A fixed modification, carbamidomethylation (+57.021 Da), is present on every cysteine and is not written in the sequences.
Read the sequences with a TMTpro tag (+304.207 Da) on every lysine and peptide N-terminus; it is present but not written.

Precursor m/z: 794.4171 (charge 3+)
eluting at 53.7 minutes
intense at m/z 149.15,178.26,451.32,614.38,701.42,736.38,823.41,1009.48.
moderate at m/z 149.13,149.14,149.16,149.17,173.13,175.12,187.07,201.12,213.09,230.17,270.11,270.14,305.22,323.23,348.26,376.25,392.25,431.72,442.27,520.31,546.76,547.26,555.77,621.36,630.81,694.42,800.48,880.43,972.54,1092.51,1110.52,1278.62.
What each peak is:
| m/z | ion |
|---|---|
| 451.32 | y1 |
| 614.38 | y2 |
| 701.42 | y3 |
| 800.48 | y4 |
| 972.54 | y6 |
| 392.25 | b1 |
| 520.31 | b3 |
| 621.36 | b4 |
| 736.38 | b5 |
| 823.41 | b6 |
| 880.43 | b7 |
| 1009.48 | b8 |
| 1110.52 | b9 |
| 1092.51 | b9-H2O |
| 1278.62 | b11-H2O |
| 173.13 | internal-TV-CO |
| 187.07 | internal-GE |
| 201.12 | internal-TV |
| 305.22 | intact tag |
Top hit: SGATDSGETVSIGDVSYK 99%
Mods: only the fixed ones | Precursor error: +1.7 ppm | Bond coverage: 13 of 17 | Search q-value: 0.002 | Precursor neutral mass: 2380.229 Da | Termini: one end was not made by the enzyme

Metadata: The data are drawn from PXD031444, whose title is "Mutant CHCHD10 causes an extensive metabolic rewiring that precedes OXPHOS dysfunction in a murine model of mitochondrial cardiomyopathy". Sample species: Mus musculus. Sample details: material: heart. Proteolysis: trypsin. Run on Orbitrap Fusion Lumos, fragmented with HCD.